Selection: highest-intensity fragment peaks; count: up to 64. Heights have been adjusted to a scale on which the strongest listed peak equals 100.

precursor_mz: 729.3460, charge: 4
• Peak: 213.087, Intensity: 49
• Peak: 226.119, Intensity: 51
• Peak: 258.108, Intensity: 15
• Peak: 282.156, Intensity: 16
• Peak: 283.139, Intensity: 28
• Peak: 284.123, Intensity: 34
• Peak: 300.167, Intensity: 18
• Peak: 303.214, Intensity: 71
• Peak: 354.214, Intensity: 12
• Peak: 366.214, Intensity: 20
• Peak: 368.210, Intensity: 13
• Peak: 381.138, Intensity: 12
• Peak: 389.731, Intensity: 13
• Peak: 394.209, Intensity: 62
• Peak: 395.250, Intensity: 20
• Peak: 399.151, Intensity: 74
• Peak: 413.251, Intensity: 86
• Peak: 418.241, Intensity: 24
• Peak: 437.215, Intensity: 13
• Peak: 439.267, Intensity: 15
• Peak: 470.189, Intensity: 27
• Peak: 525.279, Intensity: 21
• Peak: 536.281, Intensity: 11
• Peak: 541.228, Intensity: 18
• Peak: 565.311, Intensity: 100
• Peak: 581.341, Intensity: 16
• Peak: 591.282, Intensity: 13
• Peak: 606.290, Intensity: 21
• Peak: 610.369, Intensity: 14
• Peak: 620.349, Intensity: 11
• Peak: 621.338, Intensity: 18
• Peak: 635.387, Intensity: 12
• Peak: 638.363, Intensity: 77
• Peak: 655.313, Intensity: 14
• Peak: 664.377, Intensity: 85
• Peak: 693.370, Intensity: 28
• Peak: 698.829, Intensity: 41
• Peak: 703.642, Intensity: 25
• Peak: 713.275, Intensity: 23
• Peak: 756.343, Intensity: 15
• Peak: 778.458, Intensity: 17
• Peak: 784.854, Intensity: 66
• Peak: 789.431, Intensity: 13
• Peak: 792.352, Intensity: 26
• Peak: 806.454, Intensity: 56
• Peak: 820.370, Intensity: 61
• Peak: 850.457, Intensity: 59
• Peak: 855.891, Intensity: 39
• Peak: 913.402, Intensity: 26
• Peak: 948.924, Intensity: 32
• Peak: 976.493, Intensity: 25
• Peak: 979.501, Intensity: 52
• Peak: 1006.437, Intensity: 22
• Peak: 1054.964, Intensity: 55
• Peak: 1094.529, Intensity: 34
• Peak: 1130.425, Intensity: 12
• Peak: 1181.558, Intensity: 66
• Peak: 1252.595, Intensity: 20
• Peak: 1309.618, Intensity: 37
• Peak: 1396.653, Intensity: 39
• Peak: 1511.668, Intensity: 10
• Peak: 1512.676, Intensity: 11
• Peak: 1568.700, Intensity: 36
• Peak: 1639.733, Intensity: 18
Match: GNKIPAGPAPDADAAGDSGASDEWVFDRK (very high)
Modifications: none
Formula: C125H188N36O45
Monoisotopic mass: 2913.3529 Da
Share of listed intensity explained: 87%
Labelled peaks: {"303.214": "y2", "418.241": "y3", "565.311": "y4", "664.377": "y5", "850.457": "y6", "979.501": "y7", "1094.529": "y8", "1181.558": "y9", "591.282": "y9++", "1252.595": "y10", "1309.618": "y11", "655.313": "y11++", "437.215": "y11+++", "1396.653": "y12", "698.829": "y12++", "1511.668": "y13", "756.343": "y13++", "1568.700": "y14", "784.854": "y14++", "1639.733": "y15", "820.370": "y15++", "855.891": "y16++", "913.402": "y17++", "948.924": "y18++", "1006.437": "y19++", "1054.964": "y20++", "703.642": "y20+++", "300.167": "b3", "413.251": "b4", "581.341": "b6", "638.363": "b7", "368.210": "b8++", "806.454": "b9", "282.156": "b3-H2O", "283.139": "b3-NH3", "620.349": "b7-H2O", "621.338": "b7-NH3", "789.431": "b9-NH3", "536.281": "b12-H2O++", "610.369": "a7", "778.458": "a9", "213.087": "int PD", "226.119": "int PAG", "258.108": "int ADA", "284.123": "int APD", "394.209": "int PAGPA", "399.151": "int PDAD", "470.189": "int PDADA", "541.228": "int PDADAA", "1512.676": "y13 iso1"}

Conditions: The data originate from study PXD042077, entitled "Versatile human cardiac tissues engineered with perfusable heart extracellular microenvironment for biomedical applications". Organism: Sus scrofa domesticus. Digestion was done with trypsin. The instrument was Q Exactive HF, and the fragmentation method was HCD.